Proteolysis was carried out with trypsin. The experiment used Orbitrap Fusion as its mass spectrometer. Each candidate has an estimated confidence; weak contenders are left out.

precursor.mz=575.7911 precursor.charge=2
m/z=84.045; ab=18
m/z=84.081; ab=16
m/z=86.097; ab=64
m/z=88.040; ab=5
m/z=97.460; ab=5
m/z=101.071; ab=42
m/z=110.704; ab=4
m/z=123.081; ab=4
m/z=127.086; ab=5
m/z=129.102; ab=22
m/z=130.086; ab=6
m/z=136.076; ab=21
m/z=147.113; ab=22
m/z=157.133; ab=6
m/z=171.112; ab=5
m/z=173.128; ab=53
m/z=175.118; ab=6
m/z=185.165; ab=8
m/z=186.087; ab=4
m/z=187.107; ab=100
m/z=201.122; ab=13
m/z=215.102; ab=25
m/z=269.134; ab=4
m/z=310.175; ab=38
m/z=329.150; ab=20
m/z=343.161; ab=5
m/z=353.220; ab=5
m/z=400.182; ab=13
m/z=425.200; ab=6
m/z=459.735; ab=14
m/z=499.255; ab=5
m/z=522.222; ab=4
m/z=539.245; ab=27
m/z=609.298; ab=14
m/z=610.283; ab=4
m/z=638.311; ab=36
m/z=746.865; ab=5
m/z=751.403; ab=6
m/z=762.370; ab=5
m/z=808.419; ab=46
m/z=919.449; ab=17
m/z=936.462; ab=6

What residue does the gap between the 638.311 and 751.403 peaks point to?
Gap of 113.092 observed, consistent with residue mass 113.084 for leucine or isoleucine (L/I).

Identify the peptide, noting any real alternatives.
DVQGLVNDYK
Confidence in the match: 99%
Other candidates: nothing close

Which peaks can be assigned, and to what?
| m/z | ion |
|---|---|
| 84.045 | imm(Q-NH3) |
| 84.081 | imm(K-NH3) |
| 86.097 | imm(L/I) |
| 88.040 | a_1 |
| 101.071 | imm(Q) |
| 129.102 | y_1-H2O |
| 130.086 | y_1-NH3 |
| 136.076 | imm(Y) |
| 147.113 | y_1 |
| 171.112 | int. GL |
| 186.087 | int. QG |
| 187.107 | a_2 |
| 215.102 | b_2 |
| 310.175 | y_2 |
| 343.161 | b_3 |
| 400.182 | b_4 |
| 425.200 | y_3 |
| 459.735 | y_8-H2O++ |
| 522.222 | y_4-NH3 |
| 539.245 | y_4 |
| 638.311 | y_5 |
| 751.403 | y_6 |
| 808.419 | y_7 |
| 919.449 | y_8-NH3 |

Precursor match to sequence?
The calculated m/z equals 575.7906; accordingly, the error equals +0.9 ppm.

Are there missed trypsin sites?
No missed sites.

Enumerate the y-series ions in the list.
y1, y2, y3, y4, y5, y6 and y7.

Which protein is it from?
NAD-dependent epimerase/dehydratase domain-containing protein (CHLRE_10g440050v5, A8IIK4), residues 321 to 330 (not unique: other genes encoding it, 1).